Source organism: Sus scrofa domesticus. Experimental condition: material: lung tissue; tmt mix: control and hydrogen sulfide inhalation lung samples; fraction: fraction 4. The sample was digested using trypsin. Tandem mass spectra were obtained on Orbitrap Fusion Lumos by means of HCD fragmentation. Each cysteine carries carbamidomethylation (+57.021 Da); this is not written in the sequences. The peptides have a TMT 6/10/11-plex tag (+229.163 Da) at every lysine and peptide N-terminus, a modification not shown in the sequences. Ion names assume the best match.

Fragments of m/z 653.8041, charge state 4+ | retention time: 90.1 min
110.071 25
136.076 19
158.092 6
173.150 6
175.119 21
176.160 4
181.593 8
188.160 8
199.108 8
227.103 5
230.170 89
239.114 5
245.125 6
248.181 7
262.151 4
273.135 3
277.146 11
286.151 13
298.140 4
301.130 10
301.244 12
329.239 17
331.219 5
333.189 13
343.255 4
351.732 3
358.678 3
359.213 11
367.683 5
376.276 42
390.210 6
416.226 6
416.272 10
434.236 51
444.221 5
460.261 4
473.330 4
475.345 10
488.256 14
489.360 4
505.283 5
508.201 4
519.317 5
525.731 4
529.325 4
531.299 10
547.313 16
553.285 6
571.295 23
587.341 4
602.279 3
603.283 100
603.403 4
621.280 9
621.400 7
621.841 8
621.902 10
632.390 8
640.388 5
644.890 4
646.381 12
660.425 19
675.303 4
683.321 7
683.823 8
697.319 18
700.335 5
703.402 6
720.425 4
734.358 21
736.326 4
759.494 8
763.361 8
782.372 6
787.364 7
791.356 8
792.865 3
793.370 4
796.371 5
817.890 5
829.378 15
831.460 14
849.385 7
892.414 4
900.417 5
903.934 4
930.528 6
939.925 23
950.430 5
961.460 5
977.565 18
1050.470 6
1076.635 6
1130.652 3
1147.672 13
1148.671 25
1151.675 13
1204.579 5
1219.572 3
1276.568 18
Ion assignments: y1+ +R 175.119 | y2+ +S 262.151 | y3+ +A 333.189 | y4+ +T 434.236 | y5+ +H 571.295 | y5++ 286.151 | y6+ +Y 734.358 | y6++ 367.683 | y7+ +D 849.385 | y8+ +T 950.430 | y11+ +PTA 1219.572 | y13++ +TE[Cation:Na] 736.326 | y14++ +L 792.865 | y16++ +AQ 892.414 | b1+ +E 359.213 | b2+ +E 488.256 | b3+ +D 603.283 | b4+ +P 700.335 | b5+ +E 829.378 | b6+ +A 900.417 | y1-NH3+ 158.092 | y2-NH3+ 245.125 | y4-H2O+ 416.226 | y5-H2O+ 553.285 | y5-H2O++ 277.146 | y6-H2O++ 358.678 | a1+ 331.219 | a2+ 460.261 | int PEA 298.140 | Imm-H 110.071 | Imm-Y 136.076 | intact tag 230.170 | y14++ iso1 793.370
What it could be:
  EEDPEAQLTEPTATDYHTASR with a sodium ion in place of a proton (+21.982 Da); the site is not settled - fairly confident, 90%
Precursor neutral mass: 2611.187 Da